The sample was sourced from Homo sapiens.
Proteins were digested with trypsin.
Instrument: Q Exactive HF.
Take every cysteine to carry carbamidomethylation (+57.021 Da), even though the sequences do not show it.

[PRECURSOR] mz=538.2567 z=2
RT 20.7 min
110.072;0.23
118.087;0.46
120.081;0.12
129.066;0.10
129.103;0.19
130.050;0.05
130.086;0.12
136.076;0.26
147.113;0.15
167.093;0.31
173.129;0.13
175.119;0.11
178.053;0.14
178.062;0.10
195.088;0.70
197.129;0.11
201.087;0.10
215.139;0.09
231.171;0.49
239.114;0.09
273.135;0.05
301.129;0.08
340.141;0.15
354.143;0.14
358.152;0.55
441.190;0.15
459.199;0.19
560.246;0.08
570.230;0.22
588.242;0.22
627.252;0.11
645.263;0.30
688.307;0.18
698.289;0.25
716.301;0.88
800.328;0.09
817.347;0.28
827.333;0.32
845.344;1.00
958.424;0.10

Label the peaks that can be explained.
y1+ +V (118.087), y2+ +L (231.171), b2+ +GH (195.088), b3+ +Y (358.152), b4+ +T (459.199), b5+ +E (588.242), b6+ +G (645.263), b7+ +A (716.301), b8+ +E (845.344), b9+ +L (958.424), b3-H2O+ (340.141), b4-H2O+ (441.190), b5-H2O+ (570.230), b6-H2O+ (627.252), b7-H2O+ (698.289), b8-H2O+ (827.333), a2+ (167.093), a5+ (560.246), a7+ (688.307), a8+ (817.347), internal GA (129.066), internal AE (201.087), internal HY-CO (273.135), internal HY (301.129), imm. H (110.072), imm. Y (136.076)

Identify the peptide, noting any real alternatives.
GHYTEGAELV
Probability: 0.99

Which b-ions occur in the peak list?
b2, b3, b4, b5, b6, b7, b8 and b9.

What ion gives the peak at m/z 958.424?
m/z 958.424: b9+, the first 9 residues (GHYTEGAEL), charge 1+.

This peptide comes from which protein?
Tubulin beta-3 chain (TUBB3, Q13509), residues 104 to 113 (shared; other genes: 6).